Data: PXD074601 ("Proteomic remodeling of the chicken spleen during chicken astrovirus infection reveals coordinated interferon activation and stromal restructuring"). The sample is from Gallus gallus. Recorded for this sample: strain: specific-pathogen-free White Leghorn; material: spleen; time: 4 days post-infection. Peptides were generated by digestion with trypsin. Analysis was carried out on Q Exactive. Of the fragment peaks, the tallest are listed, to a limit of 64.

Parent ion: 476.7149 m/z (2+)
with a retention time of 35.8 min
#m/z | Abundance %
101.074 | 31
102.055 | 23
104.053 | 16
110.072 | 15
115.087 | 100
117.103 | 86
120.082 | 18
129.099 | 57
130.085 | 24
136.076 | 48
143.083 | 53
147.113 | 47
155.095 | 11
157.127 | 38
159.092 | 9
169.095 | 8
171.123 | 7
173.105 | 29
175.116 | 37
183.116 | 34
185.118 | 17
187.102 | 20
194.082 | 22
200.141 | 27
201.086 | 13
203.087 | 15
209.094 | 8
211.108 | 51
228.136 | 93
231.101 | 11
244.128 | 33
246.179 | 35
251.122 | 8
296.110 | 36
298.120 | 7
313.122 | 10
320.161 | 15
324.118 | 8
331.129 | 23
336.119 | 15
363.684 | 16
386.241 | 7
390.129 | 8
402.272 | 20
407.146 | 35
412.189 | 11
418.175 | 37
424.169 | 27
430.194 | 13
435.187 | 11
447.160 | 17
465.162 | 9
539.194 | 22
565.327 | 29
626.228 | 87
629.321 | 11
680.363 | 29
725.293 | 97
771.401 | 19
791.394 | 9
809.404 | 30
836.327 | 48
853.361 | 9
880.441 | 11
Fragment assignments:
| m/z | ion |
|---|---|
| 147.113 | y1 +K |
| 296.110 | y2 +C[Methylthio] |
| 424.169 | y3 +Q |
| 539.194 | y4 +D |
| 626.228 | y5 +S |
| 725.293 | y6 +V |
| 853.361 | y7 +Q |
| 228.136 | b2 +VQ |
| 130.085 | y1-NH3 |
| 407.146 | y3-NH3 |
| 836.327 | y7-NH3 |
| 418.175 | y7-H2O++ |
| 211.108 | b2-NH3 |
| 200.141 | a2 |
| 430.194 | int(QVSD) |
Possible peptides: {"VQVSDQC[Methylthio]K": "firm"}
Elemental formula: C37H65N11O14S2
Explained intensity: 37%
Bond coverage: 7 of 7
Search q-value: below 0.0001
From protein: Golgi apparatus protein 1 (GLG1, Q02391)
Protein's organism: Gallus gallus
Residues whose order the peaks leave open: none
Another precursor seems to contribute: AAEDYGVVK (2+), giving b2 143.083, y2 246.179, y4 402.272, y6 680.363, y7 809.404, y8 880.441